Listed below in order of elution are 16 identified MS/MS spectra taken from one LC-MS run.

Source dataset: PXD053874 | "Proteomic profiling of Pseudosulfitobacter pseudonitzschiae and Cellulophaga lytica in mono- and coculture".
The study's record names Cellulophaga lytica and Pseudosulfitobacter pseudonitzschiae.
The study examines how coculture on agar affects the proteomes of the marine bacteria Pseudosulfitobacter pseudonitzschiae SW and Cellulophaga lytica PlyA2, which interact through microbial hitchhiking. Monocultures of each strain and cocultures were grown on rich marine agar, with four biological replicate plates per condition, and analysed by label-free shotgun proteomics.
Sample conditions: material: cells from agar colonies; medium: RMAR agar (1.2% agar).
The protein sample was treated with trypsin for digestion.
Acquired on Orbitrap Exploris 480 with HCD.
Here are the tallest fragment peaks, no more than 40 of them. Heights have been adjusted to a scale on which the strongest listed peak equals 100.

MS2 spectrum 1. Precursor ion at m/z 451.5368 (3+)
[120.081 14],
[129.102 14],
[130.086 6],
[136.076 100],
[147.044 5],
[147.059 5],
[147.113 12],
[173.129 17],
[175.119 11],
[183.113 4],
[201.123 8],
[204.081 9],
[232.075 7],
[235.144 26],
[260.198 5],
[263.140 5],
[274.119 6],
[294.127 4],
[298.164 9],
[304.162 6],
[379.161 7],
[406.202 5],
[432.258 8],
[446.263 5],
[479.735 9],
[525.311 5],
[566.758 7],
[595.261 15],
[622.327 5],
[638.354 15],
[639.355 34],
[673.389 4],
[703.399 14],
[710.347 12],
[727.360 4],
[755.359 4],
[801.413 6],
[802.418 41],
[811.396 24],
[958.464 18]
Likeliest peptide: YGC[+71.0371]FTDYKER
Confidence: highly likely, 90%
Peaks accounted for: 120.081 immonium F, 136.076 immonium Y, 175.119 y1+, 204.081 int(GC[+71.0371]-CO), 232.075 int(GC[+71.0371]), 298.164 y4++, 304.162 y2+, 406.202 y6++, 432.258 y3+, 479.735 y7++, 566.758 y8++, 710.347 y5+, 811.396 y6+, 958.464 y7+

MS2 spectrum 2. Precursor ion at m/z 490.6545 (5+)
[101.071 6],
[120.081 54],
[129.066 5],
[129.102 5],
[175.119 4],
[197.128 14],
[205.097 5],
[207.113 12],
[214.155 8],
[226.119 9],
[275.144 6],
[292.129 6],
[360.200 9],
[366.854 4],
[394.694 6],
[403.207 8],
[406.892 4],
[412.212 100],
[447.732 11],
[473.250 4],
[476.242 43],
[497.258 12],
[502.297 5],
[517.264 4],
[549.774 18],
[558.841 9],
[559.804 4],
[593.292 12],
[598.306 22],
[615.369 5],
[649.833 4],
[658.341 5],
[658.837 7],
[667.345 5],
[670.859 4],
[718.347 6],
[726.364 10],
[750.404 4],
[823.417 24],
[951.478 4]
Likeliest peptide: QINDNHKLSLTSFGAPQTHGQR
Confidence: highly likely, 90%
Explained intensity: 80%
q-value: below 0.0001
Peaks accounted for: 101.071 a1+, 120.081 immonium F, 129.066 int(GA), 175.119 y1+, 205.097 int(FG), 214.155 a2+, 226.119 int(PQ), 275.144 y7+++, 292.129 int(SFG), 360.200 y3+, 366.854 y10+++, 403.207 y7-H2O++, 412.212 y7++, 447.732 y8++, 473.250 b8-H2O++, 476.242 y9++, 497.258 y4+, 549.774 y10++, 593.292 y11++, 598.306 y5+, 667.345 b12-H2O++, 726.364 y6+, 823.417 y7+, 951.478 y9+

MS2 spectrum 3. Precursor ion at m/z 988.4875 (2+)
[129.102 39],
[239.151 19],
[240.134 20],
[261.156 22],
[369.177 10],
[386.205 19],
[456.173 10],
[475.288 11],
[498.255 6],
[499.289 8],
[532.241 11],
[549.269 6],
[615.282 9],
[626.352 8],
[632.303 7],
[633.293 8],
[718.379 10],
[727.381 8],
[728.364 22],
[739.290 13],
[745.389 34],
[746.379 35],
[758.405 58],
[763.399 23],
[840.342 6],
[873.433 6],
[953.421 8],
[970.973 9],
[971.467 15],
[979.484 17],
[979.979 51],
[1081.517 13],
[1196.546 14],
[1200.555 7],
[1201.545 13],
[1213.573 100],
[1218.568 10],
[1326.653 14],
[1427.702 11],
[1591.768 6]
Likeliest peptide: QKEYTLPENDPADTLKN
Confidence: almost certain, 99%
Explained intensity: 77%
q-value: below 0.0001
Peaks accounted for: 239.151 b2-H2O+, 240.134 b2-NH3+, 261.156 y2+, 369.177 b3-NH3+, 386.205 b3+, 456.173 int(PEND), 475.288 y4+, 498.255 int(PADTL), 532.241 b4-NH3+, 549.269 b4+, 626.352 int(PADTLK), 632.303 b5-H2O+, 633.293 b5-NH3+, 745.389 b6-H2O+, 746.379 b6-NH3+, 758.405 y7+, 763.399 b6+, 873.433 y8+, 979.484 p-H2O++, 979.979 p-NH3++, 1196.546 y11-NH3+, 1200.555 b10-H2O+, 1201.545 b10-NH3+, 1213.573 y11+, 1218.568 b10+, 1326.653 y12+, 1427.702 y13+

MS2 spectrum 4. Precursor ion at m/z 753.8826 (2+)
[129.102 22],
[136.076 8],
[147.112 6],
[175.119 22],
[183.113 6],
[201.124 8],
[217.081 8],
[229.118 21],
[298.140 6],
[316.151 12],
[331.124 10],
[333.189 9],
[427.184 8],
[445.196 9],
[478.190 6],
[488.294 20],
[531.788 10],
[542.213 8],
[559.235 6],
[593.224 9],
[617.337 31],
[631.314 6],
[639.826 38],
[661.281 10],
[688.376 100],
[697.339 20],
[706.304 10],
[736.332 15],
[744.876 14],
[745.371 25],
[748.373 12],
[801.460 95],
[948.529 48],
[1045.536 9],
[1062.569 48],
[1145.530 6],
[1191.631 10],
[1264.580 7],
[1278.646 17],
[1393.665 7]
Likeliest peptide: LDSENFLAENAKR
Confidence: almost certain, 99%
Explained intensity: 83%
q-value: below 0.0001
Peaks accounted for: 175.119 y1+, 201.124 a2+, 217.081 int(SE), 229.118 b2+, 298.140 b3-H2O+, 316.151 b3+, 331.124 int(SEN), 427.184 b4-H2O+, 445.196 b4+, 488.294 y4+, 531.788 y9++, 542.213 b5-NH3+, 559.235 b5+, 617.337 y5+, 631.314 y11-NH3++, 639.826 y11++, 688.376 y6+, 697.339 y12++, 706.304 b6+, 744.876 p-H2O++, 745.371 p-NH3++, 801.460 y7+, 948.529 y8+, 1045.536 y9-NH3+, 1062.569 y9+, 1278.646 y11+, 1393.665 y12+

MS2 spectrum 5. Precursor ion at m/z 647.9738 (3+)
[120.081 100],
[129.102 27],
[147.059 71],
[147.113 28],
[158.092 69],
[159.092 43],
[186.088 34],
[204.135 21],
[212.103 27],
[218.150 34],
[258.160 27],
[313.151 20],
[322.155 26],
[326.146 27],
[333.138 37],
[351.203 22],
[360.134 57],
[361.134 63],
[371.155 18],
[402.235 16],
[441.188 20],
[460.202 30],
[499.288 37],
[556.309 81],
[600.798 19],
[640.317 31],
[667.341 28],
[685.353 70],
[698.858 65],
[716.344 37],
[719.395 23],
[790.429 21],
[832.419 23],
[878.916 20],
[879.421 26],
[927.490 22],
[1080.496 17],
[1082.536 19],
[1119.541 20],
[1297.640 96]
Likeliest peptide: NAC[+71.0371]WVPGTDHASIATEAK
Confidence: highly likely, 90%
Peaks accounted for: 129.102 y1-H2O+, 147.113 y1+, 158.092 a2+, 159.092 immonium W, 186.088 b2+, 218.150 y2+, 360.134 b3+, 371.155 int(PGTD), 460.202 int(C[+71.0371]WV), 600.798 y12++, 640.317 y13-H2O++, 698.858 y14++, 719.395 y7+, 790.429 y8+, 878.916 y16++, 879.421 y16++ M+1, 927.490 y9+, 1297.640 y13+
Likely co-fragmented peptide: WYNKYHNLPSGAPNNFEGPGPTK/4 at m/z 647.82, with 402.235 y4+, 499.288 y5+, 556.309 y6+, 685.353 y7+, 832.419 y8+, 1119.541 b8+

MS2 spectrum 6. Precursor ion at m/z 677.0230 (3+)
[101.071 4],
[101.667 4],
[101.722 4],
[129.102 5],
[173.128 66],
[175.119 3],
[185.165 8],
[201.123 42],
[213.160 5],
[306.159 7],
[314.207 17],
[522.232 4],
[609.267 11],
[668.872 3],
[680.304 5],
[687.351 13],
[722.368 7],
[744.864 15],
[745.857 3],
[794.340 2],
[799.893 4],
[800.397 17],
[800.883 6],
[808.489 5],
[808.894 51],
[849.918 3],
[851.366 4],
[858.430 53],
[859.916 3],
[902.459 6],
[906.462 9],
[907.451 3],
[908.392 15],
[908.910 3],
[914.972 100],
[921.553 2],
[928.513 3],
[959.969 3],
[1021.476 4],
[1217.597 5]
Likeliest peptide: TVLVQDRPVLGGNASSEMR
Confidence: almost certain, 99%
Explained intensity: 86%
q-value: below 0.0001
Peaks accounted for: 101.071 immonium Q, 173.128 a2+, 175.119 y1+, 185.165 int(VL-CO), 201.123 b2+, 213.160 int(VL), 306.159 y2+, 314.207 b3+, 522.232 y4+, 609.267 y5+, 680.304 y6+, 687.351 y13++, 744.864 y14++, 794.340 y7+, 799.893 y15-H2O++, 808.894 y15++, 849.918 y16-NH3++, 851.366 y8+, 858.430 y16++, 906.462 y17-NH3++, 908.392 y9+, 914.972 y17++, 1021.476 y10+, 1217.597 y12+

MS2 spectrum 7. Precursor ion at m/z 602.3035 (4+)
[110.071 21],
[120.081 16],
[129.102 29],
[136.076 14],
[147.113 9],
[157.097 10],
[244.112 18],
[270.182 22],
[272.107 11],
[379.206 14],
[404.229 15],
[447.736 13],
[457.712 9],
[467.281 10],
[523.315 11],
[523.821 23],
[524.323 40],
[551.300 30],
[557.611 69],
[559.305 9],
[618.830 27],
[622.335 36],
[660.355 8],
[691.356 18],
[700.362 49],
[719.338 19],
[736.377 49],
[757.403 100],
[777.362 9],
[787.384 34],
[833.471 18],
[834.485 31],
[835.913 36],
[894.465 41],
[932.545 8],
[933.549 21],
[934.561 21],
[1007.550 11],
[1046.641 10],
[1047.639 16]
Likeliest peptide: KGAFFANPC[+71.0371]YTQIHPTC[+71.0371]IPR
Confidence: highly likely, 90%
Peaks accounted for: 110.071 immonium H, 120.081 b3-H2O++, 136.076 immonium Y, 244.112 int(PC[+71.0371]-CO), 272.107 int(PC[+71.0371]), 379.206 y6++, 404.229 b4+, 447.736 y7++, 551.300 b5+, 557.611 y13+++, 559.305 y4+, 618.830 y10++, 622.335 b6+, 660.355 y5+, 691.356 y11-H2O++, 700.362 y11++, 736.377 b7+, 757.403 y6+, 777.362 int(PC[+71.0371]YTQI), 787.384 y12++, 835.913 y13++, 894.465 y7+, 1007.550 y8+

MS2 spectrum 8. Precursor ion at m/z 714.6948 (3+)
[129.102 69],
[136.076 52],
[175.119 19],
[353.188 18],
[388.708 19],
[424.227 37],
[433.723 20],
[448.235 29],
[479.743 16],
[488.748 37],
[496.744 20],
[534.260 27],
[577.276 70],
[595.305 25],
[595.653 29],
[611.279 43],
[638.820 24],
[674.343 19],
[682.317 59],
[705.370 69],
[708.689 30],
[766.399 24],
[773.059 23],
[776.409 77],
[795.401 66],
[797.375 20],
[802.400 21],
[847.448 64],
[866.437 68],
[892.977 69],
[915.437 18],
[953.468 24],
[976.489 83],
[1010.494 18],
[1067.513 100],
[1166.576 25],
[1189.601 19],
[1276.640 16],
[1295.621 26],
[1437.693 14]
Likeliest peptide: [-17.0265]-QRVEDALASGGVEAAKEVC[+71.0371]R
Confidence: highly likely, 90%
Peaks accounted for: 175.119 y1+, 353.188 y5++, 388.708 y6++, 424.227 y7++, 433.723 b8++, 448.235 y3+, 479.743 y8-H2O++, 488.748 y8++, 496.744 b10-H2O++, 534.260 b11++, 577.276 y4+, 595.305 y11++, 611.279 b5+, 638.820 y12++, 674.343 y13++, 682.317 b6+, 705.370 y5+, 708.689 p-H2O+++, 766.399 y15++, 776.409 y6+, 795.401 b7+, 847.448 y7+, 866.437 b8+, 953.468 b9+, 976.489 y8+, 1010.494 b10+, 1067.513 b11+, 1166.576 b12+, 1189.601 y11+, 1276.640 y12+, 1295.621 b13+, 1437.693 b15+

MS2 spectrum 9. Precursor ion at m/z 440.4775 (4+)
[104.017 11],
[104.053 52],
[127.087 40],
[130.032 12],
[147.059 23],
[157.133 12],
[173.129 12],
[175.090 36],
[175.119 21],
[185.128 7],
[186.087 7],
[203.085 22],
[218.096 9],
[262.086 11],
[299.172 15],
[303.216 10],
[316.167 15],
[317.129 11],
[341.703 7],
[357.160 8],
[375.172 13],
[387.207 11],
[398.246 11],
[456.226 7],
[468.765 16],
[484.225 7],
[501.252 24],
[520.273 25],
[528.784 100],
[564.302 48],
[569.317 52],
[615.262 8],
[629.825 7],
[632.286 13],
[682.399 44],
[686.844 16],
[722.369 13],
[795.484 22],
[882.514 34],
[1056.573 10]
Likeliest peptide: AMLANMAC[+71.0371]SLIEHKR
Confidence: highly likely, 90%
Peaks accounted for: 104.053 immonium M, 157.133 int(LA-CO), 175.090 a2+, 175.119 y1+, 185.128 int(LA), 186.087 int(AN), 203.085 b2+, 262.086 int(C[+71.0371]S), 299.172 int(LAN), 303.216 y2+, 316.167 b3+, 317.129 int(ANM), 341.703 y5++, 357.160 int(C[+71.0371]SL-H2O), 375.172 int(C[+71.0371]SL), 387.207 b4+, 398.246 y6++, 484.225 b5-NH3+, 501.252 b5+, 520.273 y8-NH3++, 528.784 y8++, 564.302 y9++, 569.317 y4+, 615.262 b6-NH3+, 629.825 y10++, 632.286 b6+, 682.399 y5+, 686.844 y11++, 722.369 y12++, 795.484 y6+, 882.514 y7+, 1056.573 y8+

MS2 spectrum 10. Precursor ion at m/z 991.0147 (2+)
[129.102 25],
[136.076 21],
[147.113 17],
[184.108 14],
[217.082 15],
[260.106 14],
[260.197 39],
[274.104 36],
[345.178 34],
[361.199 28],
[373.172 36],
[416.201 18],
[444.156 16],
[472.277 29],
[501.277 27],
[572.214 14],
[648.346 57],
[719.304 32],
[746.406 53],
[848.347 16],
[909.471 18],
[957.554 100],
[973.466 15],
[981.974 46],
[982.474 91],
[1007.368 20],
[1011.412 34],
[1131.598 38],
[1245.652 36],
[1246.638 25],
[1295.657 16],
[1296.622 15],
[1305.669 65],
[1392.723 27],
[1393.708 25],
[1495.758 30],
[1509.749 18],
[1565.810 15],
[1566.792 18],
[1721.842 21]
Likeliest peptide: SEGVISLNEFRYNPDLK
Confidence: highly likely, 90%
Explained intensity: 25%
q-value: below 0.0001
Peaks accounted for: 129.102 y1-H2O+, 136.076 immonium Y, 147.113 y1+, 217.082 b2+, 260.197 y2+, 274.104 b3+, 345.178 a4+, 373.172 b4+, 472.277 y4+, 1495.758 y12+, 1509.749 b13+

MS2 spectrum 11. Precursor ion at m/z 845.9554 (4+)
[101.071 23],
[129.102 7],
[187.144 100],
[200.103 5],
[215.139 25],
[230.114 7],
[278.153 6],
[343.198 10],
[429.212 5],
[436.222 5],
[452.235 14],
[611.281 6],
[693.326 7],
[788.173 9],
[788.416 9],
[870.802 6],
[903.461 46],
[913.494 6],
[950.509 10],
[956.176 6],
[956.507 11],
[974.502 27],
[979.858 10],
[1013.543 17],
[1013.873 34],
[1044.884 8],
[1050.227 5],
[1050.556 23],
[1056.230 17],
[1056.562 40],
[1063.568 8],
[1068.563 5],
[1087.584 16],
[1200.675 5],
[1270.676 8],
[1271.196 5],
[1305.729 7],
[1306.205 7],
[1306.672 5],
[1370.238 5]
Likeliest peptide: TIQTAQQAAQQELQKKQQELLAPIQESAMK
Confidence: highly likely, 90%
Explained intensity: 79%
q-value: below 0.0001
Peaks accounted for: 101.071 immonium Q, 129.102 y1-H2O+, 187.144 a2+, 200.103 int(AQ), 215.139 b2+, 230.114 int(QT), 278.153 y2+, 343.198 b3+, 429.212 int(QTAQ), 436.222 y4+, 452.235 y8++, 693.326 y6+, 870.802 y23+++, 903.461 y8+, 913.494 y24+++, 956.176 y25+++, 956.507 y25+++ M+1, 974.502 y9+, 979.858 y26+++, 1013.543 y27+++, 1013.873 y27+++ M+1, 1056.230 y28+++, 1056.562 y28+++ M+1, 1087.584 y10+, 1200.675 y11+

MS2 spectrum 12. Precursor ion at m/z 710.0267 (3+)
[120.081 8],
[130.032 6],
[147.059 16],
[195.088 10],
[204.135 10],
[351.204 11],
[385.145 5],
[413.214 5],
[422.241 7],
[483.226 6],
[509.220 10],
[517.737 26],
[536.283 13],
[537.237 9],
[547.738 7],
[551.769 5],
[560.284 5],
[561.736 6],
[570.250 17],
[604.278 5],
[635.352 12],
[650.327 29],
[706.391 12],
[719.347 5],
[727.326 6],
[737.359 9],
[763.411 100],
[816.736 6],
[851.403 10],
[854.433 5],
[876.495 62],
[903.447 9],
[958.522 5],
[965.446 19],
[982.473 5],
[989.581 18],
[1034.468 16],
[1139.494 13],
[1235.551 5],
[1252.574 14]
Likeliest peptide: GHLDNISNNC[+71.0371]LIGAVNAFGK
Confidence: highly likely, 90%
Peaks accounted for: 120.081 immonium F, 195.088 b2+, 204.135 y2+, 351.204 y3+, 422.241 y4+, 483.226 b9++, 536.283 y5+, 537.237 b5+, 561.736 b10-NH3++, 570.250 b10++, 635.352 y6+, 650.327 b6+, 706.391 y7+, 719.347 b7-H2O+, 737.359 b7+, 763.411 y8+, 851.403 b8+, 876.495 y9+, 965.446 b9+, 982.473 b19-H2O++, 989.581 y10+, 1139.494 b10+, 1235.551 b11-NH3+, 1252.574 b11+

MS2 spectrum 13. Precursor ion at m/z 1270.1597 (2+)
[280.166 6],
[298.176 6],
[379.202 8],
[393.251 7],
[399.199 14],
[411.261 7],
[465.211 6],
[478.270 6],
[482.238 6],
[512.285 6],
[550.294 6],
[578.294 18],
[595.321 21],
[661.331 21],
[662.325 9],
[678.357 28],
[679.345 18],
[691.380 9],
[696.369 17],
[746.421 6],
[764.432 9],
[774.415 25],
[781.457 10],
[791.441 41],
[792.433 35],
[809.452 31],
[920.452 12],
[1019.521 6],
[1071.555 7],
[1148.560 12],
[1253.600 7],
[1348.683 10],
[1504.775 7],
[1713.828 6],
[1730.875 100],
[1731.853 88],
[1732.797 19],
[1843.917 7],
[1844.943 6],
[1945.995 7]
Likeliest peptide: IGNNPVTIPEGVTVEVNDNVVTMK
Confidence: almost certain, 99%
Explained intensity: 64%
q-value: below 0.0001
Peaks accounted for: 280.166 int(PVT-H2O), 298.176 int(PVT), 379.202 y3+, 399.199 b4+, 411.261 int(PVTI), 478.270 y4+, 578.294 b6-NH3+, 595.321 b6+, 678.357 b7-H2O+, 679.345 b7-NH3+, 691.380 y6+, 696.369 b7+, 781.457 a8+, 791.441 b8-H2O+, 792.433 b8-NH3+, 809.452 b8+, 920.452 y8+, 1019.521 y9+, 1148.560 y10+, 1348.683 y12+, 1504.775 y14+, 1713.828 y16-NH3+, 1730.875 y16+

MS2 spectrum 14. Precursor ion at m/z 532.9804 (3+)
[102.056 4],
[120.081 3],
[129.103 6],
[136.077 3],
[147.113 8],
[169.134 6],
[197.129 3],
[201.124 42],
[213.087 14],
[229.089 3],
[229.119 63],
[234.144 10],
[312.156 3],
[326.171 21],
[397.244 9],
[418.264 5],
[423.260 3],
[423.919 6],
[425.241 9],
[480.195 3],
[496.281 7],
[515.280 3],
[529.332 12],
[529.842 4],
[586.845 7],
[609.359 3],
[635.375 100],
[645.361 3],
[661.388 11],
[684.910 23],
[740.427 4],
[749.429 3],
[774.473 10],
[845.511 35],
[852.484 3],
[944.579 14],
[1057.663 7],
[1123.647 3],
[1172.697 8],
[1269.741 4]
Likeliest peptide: VEVPDLVALKDALSK
Confidence: almost certain, 99%
Explained intensity: 95%
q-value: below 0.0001
Peaks accounted for: 102.056 immonium E, 129.103 y1-H2O+, 147.113 y1+, 169.134 int(VP-CO), 197.129 int(VP), 201.124 a2+, 213.087 int(PD), 229.119 b2+, 234.144 y2+, 312.156 int(VPD), 326.171 int(EVP), 397.244 a4+, 418.264 y4+, 423.260 y8++, 423.919 y12+++, 425.241 b4+, 496.281 int(PDLVA), 515.280 y5-H2O+, 529.332 y10++, 586.845 y11++, 609.359 int(PDLVAL), 635.375 y12++, 661.388 y6+, 684.910 y13++, 740.427 y14-H2O++, 749.429 y14++, 774.473 y7+, 845.511 y8+, 944.579 y9+, 1057.663 y10+, 1172.697 y11+, 1269.741 y12+

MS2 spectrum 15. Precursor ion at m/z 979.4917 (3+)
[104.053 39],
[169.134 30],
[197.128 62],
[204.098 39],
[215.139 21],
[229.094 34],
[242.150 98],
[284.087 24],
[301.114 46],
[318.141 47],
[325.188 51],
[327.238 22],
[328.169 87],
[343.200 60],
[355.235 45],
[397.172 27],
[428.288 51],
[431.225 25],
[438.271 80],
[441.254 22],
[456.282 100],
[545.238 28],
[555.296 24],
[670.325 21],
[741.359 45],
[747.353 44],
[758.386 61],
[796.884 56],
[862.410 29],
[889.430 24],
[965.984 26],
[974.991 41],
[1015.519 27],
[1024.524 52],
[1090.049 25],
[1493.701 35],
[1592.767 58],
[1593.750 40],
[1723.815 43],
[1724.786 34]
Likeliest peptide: AGILTPIDGVDEGEHVTMLVMPVMLNNA
Confidence: highly likely, 90%
Explained intensity: 70%
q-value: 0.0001
Peaks accounted for: 104.053 immonium M, 169.134 int(PV-CO), 197.128 int(PV), 204.098 y2+, 215.139 int(LT), 229.094 int(NN), 242.150 b3+, 301.114 y3-NH3+, 318.141 y3+, 327.238 a4+, 328.169 int(VMP), 355.235 b4+, 428.288 a5+, 431.225 y4+, 438.271 b5-H2O+, 441.254 int(LVMP), 456.282 b5+, 545.238 y5-NH3+, 555.296 int(PVMLN), 741.359 y7-NH3+, 758.386 y7+, 889.430 y8+, 965.984 b19-H2O++, 974.991 b19++, 1015.519 b20-H2O++, 1024.524 b20++, 1090.049 b21++

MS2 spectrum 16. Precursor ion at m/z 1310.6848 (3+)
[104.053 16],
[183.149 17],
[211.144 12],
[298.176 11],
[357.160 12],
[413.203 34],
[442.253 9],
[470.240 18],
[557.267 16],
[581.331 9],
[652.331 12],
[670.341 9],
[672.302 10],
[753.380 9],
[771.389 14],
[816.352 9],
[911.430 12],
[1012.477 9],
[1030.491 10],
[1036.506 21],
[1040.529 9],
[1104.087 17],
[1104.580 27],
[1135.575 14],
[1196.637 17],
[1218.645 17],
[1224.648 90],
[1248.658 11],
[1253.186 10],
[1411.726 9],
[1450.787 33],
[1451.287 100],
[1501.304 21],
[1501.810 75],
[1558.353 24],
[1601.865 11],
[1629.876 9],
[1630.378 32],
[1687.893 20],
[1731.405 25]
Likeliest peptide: AGMPLSDGSITPADILAIKGPSAVQQYLVNEVQEVYR
Confidence: highly likely, 90%
Explained intensity: 53%
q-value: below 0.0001
Peaks accounted for: 104.053 immonium M, 298.176 int(PLS), 357.160 b4+, 413.203 int(PLSD), 470.240 b5+, 581.331 int(PADILA), 672.302 b7+, 816.352 b9+, 911.430 b10-H2O+, 1012.477 b11-H2O+, 1030.491 b11+, 1036.506 y8+, 1104.087 y19++, 1104.580 y19++ M+1, 1135.575 y9+, 1248.658 y10+, 1411.726 y11+, 1450.787 y26++, 1451.287 y26++ M+1, 1501.304 y27++, 1629.876 y30++, 1630.378 y30++ M+1